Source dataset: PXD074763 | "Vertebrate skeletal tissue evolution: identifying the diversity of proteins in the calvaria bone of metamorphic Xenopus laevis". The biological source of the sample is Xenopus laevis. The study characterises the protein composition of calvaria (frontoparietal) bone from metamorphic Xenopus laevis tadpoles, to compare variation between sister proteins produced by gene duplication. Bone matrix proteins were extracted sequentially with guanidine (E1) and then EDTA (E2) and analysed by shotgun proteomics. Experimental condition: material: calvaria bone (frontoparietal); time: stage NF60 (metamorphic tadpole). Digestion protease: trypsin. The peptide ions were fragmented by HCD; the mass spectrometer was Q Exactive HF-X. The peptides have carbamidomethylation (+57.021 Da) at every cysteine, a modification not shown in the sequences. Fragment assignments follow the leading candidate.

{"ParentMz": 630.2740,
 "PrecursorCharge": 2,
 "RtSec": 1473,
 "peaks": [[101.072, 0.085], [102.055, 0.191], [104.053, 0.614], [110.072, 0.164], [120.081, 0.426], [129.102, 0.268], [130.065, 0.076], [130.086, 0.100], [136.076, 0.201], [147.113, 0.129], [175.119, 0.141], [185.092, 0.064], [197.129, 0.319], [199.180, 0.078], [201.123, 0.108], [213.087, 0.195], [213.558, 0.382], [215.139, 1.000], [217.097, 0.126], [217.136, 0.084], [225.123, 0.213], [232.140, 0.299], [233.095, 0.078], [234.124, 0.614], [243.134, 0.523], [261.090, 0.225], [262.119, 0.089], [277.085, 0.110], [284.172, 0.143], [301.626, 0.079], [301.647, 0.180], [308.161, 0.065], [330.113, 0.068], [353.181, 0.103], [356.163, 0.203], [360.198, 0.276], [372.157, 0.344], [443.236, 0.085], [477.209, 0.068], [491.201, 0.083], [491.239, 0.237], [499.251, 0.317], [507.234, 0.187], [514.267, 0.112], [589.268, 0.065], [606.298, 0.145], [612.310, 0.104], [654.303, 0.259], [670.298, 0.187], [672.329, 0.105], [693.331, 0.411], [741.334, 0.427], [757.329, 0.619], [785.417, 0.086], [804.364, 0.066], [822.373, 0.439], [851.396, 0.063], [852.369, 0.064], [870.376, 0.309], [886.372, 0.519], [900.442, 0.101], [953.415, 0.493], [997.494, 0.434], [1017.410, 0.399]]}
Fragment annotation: 175.119 [y1], 232.140 [y2], 360.198 [y3], 491.239 [y4], 654.303 [y5], 741.334 [y6], 870.376 [y7], 1017.410 [y8], 243.134 [b2], 852.369 [y7-H2O], 953.415 [y8-CH4SO], 225.123 [b2-H2O], 372.157 [b3-H2O], 102.055 [a1], 215.139 [a2], 101.072 [imm. Q], 104.053 [imm. M], 136.076 [imm. Y]
Possible identities: {"ELM[Oxidation]ESYMQGR": "55%", "ELMESYM[Oxidation]QGR": "45%"}
Positional isomers that this scan does not fully resolve.